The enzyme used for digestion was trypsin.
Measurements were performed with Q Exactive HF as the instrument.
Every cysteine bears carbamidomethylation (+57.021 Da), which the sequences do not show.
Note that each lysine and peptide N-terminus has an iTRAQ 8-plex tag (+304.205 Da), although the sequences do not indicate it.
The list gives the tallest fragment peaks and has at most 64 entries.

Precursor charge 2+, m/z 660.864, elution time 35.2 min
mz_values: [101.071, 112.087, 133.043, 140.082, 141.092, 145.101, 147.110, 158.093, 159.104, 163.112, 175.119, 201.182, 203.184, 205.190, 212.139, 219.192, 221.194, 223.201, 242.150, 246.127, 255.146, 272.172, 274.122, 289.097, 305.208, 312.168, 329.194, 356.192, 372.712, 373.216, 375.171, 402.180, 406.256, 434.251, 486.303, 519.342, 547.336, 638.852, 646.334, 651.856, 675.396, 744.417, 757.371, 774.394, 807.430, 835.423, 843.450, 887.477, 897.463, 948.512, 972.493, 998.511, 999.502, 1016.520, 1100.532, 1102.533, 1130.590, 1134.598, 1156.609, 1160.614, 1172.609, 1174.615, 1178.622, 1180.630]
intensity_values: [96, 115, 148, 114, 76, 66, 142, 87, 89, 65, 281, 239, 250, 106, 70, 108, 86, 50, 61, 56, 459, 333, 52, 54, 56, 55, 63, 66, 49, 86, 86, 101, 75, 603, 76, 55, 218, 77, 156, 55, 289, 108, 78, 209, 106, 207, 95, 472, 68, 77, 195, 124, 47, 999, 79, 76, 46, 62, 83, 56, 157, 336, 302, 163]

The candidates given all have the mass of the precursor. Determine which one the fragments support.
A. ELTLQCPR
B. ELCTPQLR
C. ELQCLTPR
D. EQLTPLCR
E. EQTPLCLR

Final answer: C, ELQCLTPR. Count of matched b and y ions: 6 for A, 5 for B, 12 for C, 5 for D and 3 for E.

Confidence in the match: 99%
Ions assigned:
y1 175.119
y2 272.172
y3 373.216
y4 486.303
y5 646.334
y6 774.394
y7 887.477
b1 434.251
b2 547.336
b3 675.396
b4 835.423
b5 948.512
y1-NH3 158.093
y2-NH3 255.146
y3-NH3 356.192
y6-NH3 757.371
a1 406.256
a2 519.342
a4 807.430
prec-H2O^2 651.856
internal-LQ 242.150
internal-CL-CO 246.127
internal-CL 274.122
internal-QC 289.097
internal-CLT 375.171
internal-LQC 402.180
imm. Q 101.071
imm. R-NH3 112.087
imm. C(cam) 133.043